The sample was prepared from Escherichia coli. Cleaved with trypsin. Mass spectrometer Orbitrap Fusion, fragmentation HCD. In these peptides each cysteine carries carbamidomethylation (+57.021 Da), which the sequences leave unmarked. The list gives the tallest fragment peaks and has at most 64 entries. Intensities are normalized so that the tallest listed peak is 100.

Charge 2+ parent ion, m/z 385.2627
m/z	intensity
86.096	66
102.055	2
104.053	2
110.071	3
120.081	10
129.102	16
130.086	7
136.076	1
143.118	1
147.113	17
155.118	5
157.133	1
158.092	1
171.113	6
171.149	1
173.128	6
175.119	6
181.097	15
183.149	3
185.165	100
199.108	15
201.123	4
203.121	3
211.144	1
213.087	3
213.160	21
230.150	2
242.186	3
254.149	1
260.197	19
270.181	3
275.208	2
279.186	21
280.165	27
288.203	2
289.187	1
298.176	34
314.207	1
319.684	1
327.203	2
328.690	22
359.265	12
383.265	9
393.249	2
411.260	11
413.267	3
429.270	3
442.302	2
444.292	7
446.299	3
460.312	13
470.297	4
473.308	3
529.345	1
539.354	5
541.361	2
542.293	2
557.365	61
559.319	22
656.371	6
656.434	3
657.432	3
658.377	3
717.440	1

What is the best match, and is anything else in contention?
IVPTVLK
Confidence in the match: high, 99%

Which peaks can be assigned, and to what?
147.113 y1
260.197 y2
359.265 y3
460.312 y4
557.365 y5
279.186 y5 2+
656.434 y6
213.160 b2
411.260 b4
129.102 y1-H2O
130.086 y1-NH3
242.186 y2-H2O
442.302 y4-H2O
539.354 y5-H2O
270.181 y5-H2O 2+
393.249 b4-H2O
185.165 a2
383.265 a4
171.113 PT-CO internal
173.128 TV-CO internal
181.097 PT-H2O internal
199.108 PT internal
201.123 TV internal
280.165 VPT-H2O internal
298.176 VPT internal
314.207 TVL internal
86.096 imm L/I

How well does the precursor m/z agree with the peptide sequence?
Error in ppm: -0.1 (calculated m/z 385.2627).

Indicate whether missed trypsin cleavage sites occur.
Missed cleavages: none.

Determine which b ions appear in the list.
b2 and b4.